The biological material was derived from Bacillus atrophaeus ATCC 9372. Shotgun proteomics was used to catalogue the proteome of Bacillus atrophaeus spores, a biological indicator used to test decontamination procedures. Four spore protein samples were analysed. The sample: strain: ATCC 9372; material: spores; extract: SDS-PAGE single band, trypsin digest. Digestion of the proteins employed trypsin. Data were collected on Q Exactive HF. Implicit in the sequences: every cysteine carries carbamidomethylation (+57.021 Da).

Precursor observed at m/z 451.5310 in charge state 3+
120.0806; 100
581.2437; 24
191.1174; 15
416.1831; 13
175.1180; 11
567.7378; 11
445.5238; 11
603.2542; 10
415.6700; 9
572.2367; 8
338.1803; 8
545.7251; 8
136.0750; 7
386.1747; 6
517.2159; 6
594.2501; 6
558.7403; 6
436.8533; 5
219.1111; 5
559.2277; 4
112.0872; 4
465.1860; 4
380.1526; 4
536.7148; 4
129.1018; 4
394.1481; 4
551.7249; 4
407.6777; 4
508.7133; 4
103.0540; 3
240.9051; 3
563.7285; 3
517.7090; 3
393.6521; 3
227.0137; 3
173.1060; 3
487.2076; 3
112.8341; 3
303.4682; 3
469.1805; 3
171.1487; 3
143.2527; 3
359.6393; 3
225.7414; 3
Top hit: FATSDLNDLYR plus a calcium ion in place of two protons (+37.947 Da), site not determined (prob. 90%)
Protein: DNA-directed RNA polymerase subunit beta' (rpoC, A0ABM5M3F4)
Protein positions: 249-259
Annotation: {"112.0872": "imm R-NH3", "120.0806": "imm F", "136.0750": "imm Y", "175.1180": "y1", "191.1174": "a2", "219.1111": "b2", "338.1803": "y2", "359.6393": "y5 2+", "416.1831": "y6 2+", "445.5238": "prec-H2O 3+", "465.1860": "y7-NH3 2+", "517.2159": "y8 2+", "559.2277": "y9-NH3 2+", "567.7378": "y9 2+", "594.2501": "y10-H2O 2+", "603.2542": "y10 2+"}